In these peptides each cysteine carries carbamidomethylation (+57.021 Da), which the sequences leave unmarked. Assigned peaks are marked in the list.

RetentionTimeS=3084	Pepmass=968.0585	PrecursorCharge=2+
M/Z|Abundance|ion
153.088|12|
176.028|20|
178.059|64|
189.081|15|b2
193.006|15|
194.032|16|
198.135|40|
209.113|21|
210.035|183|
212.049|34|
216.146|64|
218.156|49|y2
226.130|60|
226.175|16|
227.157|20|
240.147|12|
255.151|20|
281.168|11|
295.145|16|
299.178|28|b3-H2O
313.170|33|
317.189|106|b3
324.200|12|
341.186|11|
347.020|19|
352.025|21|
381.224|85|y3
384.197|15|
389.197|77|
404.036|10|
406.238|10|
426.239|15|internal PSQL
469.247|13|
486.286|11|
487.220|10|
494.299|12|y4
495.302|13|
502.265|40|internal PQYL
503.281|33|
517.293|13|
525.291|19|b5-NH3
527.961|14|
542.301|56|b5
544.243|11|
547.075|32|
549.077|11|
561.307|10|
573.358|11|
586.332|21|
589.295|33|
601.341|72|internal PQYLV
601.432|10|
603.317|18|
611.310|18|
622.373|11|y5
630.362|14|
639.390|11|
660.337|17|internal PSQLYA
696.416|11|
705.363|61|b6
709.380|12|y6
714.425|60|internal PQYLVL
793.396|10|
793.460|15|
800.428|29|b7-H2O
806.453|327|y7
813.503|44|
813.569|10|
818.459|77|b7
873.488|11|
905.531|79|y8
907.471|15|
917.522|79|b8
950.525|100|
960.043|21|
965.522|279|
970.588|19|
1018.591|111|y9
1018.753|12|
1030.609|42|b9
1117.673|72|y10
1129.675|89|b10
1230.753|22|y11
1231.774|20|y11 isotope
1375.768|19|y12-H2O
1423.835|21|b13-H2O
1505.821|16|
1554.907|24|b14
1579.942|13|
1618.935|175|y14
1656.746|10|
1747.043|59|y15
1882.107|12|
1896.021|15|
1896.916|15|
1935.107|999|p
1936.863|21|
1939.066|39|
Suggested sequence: TSKPQYLVLVPSQLYAK (99%)
Modified residues: none | Elemental formula: C91H147N21O25 | Mass error: +7.6 ppm | Bond coverage: 13 of 16 | Observed mass: 1934.102 Da | Cleavage: one end was not made by the enzyme | Order not fixed by the main ion series: T1-S2, P4-Q5, A16-K17

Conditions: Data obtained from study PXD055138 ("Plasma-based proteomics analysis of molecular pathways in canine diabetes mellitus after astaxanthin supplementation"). The sample originates from Canis lupus familiaris. Recorded for this sample: material: blood plasma (pooled within group); health: diabetes mellitus; time: day 0; method: nano-LC C18, positive mode, Q-TOF compact, label-free. The digestion used trypsin.